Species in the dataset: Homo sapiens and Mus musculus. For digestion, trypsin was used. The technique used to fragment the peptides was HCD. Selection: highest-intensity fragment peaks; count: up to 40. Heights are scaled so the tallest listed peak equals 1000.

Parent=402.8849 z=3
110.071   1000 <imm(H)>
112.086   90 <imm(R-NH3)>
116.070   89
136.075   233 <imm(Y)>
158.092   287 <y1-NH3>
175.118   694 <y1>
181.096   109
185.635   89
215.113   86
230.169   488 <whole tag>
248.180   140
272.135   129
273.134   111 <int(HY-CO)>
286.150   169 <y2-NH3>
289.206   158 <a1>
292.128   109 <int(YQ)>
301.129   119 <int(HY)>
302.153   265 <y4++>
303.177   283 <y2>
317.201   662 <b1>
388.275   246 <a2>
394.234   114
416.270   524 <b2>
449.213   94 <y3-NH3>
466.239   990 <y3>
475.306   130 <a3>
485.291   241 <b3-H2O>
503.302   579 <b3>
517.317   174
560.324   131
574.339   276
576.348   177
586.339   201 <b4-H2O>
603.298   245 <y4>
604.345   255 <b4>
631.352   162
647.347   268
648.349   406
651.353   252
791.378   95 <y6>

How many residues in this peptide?
It contains 8 residues.

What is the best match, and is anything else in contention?
[TMT6plex]-SVSTHYQR
Estimated probability: 0.99

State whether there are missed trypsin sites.
No missed sites.

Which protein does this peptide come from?
Zinc finger protein 462 (ZNF462, Q96JM2, Homo sapiens), residues 857 to 864 (other genes whose proteins hold it: 1).

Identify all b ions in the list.
b1, b2, b3 and b4.